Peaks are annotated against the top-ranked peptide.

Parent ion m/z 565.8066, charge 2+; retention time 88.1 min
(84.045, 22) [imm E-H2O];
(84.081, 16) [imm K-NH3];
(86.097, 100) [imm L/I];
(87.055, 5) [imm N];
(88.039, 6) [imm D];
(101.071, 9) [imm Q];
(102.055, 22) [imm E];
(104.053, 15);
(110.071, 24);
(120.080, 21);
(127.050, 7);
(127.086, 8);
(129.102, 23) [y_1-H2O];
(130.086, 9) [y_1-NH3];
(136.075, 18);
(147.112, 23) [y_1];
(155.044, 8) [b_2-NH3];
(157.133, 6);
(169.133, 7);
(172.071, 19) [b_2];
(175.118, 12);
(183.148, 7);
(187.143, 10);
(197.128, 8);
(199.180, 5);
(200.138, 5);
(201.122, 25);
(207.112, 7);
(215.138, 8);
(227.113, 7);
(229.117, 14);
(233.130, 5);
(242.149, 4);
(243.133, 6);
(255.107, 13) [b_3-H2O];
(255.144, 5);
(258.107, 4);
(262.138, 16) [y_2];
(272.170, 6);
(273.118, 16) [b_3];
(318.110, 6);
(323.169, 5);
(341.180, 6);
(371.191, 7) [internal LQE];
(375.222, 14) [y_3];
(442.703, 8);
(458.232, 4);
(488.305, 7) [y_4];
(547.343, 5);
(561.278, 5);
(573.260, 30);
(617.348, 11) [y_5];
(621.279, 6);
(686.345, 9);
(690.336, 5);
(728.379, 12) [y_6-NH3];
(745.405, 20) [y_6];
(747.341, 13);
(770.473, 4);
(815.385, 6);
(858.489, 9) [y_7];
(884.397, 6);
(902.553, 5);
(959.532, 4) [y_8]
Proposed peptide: GNTLQEILDK
Certainty: very high, 99%
Mods: none
Elemental formula: C48H83N13O18
Share of listed intensity explained: 52%
Protein: Vigilin (HDLBP, A0A671VJ82)
Protein positions: 319-328
Organism: Sparus aurata
Measured neutral mass: 1129.599 Da

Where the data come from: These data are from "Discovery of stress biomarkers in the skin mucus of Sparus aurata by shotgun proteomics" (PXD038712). Organism: Sparus aurata. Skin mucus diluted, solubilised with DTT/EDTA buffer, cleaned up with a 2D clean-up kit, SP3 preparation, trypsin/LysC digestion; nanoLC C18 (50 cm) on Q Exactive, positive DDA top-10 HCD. Recorded for this sample: material: skin mucus; treatment: hypoxia. Digestion of the proteins employed trypsin. The instrument was Q Exactive.